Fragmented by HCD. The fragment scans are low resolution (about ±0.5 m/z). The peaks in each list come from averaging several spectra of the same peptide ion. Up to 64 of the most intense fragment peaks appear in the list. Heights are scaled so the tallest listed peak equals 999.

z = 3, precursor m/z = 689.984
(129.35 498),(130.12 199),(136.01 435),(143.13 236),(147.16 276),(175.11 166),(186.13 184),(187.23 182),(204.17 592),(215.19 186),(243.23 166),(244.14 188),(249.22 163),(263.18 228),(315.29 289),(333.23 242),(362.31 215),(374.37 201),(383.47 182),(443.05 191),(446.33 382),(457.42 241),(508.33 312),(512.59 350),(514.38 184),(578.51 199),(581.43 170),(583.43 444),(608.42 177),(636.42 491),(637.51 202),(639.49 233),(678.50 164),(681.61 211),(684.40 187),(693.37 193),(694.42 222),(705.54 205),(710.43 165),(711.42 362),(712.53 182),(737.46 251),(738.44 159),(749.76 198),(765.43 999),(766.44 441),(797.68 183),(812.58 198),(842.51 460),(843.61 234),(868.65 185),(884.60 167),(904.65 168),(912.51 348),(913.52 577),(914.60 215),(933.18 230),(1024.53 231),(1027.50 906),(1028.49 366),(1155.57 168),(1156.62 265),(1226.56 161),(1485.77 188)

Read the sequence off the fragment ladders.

Precursor record: m/z 689.984 | charge 3+ | neutral mass 2066.930 Da.

y ions: C-terminus first, starting mass water plus a proton (19.018):
y1 147.16: +128.14 = K/Q
y2 204.17: +57.01 = G
y3 333.23: +129.06 = E
y4 446.33: +113.10 = L/I
y5 583.43: +137.10 = H
y6 711.42: +127.99 = K/Q
y7 842.51: +131.09 = M
y8 913.52: +71.01 = A
y10 1156.62: +243.10 = a gap, perhaps D + K/Q, or E + N, or G + W, or R + S
Whole peptide (MH+) minus the last y ion: 911.32 = an unresolved gap

b ions: N-terminus first, starting mass one proton (1.007):
b 508.33: +507.32 = an unresolved gap
b 636.42: +128.09 = K/Q
b 765.43: +129.01 = E
b 912.51: +147.08 = F
b 1027.50: +114.99 = D
b 1155.57: +128.07 = K/Q
b 1226.56: +70.99 = A
b 1485.77: +259.21 = a gap, perhaps C + R, or K/Q + M

Putting the steps together: [gap 507.32](K/Q)EFD(K/Q)AM(K/Q)HLEG(K/Q). This is not a full sequence. Each L may be isoleucine.

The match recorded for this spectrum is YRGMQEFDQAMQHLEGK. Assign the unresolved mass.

507.32 = YRGM (calculated 507.226)
Whole peptide: calculated 2066.930 Da, measured 2066.930.

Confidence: 99%
Labelled peaks: Y immonium 136.01 | y1 147.16 | y2-H2O 186.13 | y2 204.17 | y3-H2O 315.29 | y3 333.23 | b6²⁺ 383.47 | y4 446.33 | y8²⁺ 457.42 | b4 508.33 | b8²⁺ 514.38 | b9²⁺ 578.51 | y5 583.43 | a5 608.42 | b5 636.42 | b5 isotope 637.51 | prec-H2O³⁺ 684.40 | y6-H2O 693.37 | y6-NH3 694.42 | y6 711.42 | y6 isotope 712.53 | a6 737.46 | b6 765.43 | b6 isotope 766.44 | y7 842.51 | y7 isotope 843.61 | b14²⁺ 868.65 | b7 912.51 | y8 913.52 | y8 isotope 914.60 | b15²⁺ 933.18 | y9-NH3 1024.53 | b8 1027.50 | b8 isotope 1028.49 | b9 1155.57 | y10 1156.62 | b10 1226.56 | b12 1485.77